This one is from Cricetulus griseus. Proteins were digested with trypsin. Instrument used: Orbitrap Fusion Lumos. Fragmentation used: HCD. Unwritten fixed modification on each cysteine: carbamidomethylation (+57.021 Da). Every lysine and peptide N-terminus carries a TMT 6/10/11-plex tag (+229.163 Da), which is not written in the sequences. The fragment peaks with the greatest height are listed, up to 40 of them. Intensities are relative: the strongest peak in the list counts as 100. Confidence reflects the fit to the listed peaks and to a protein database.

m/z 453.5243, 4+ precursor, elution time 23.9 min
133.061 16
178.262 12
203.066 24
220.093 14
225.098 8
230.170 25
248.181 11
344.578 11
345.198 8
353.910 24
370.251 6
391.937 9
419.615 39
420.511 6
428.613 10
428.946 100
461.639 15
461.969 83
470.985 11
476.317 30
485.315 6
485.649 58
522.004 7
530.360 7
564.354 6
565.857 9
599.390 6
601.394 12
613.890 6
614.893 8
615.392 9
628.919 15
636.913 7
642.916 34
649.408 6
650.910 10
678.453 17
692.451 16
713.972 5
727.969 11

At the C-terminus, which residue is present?
The residue is asparagine (N).

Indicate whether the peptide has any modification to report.
No, there is none to report.

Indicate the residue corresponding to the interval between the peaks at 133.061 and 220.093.
Gap 87.032: serine (S), residue mass 87.032.

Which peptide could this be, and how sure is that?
{"DKKPQVAHSN": "high"}

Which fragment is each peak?
b5(3+) 428.946, b6(3+) 461.969, b7(3+) 485.649, b5(2+) 642.916, tag ion 230.170, b3(3+) 353.910, y2-17 203.066, b6(2+) 692.451, y1 133.061, y2 220.093, b7(2+) 727.969, int HS 225.098, b1 345.198, b3(2+) 530.360

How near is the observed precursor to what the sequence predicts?
The m/z should be 453.5240 in theory, so the error is +0.6 ppm.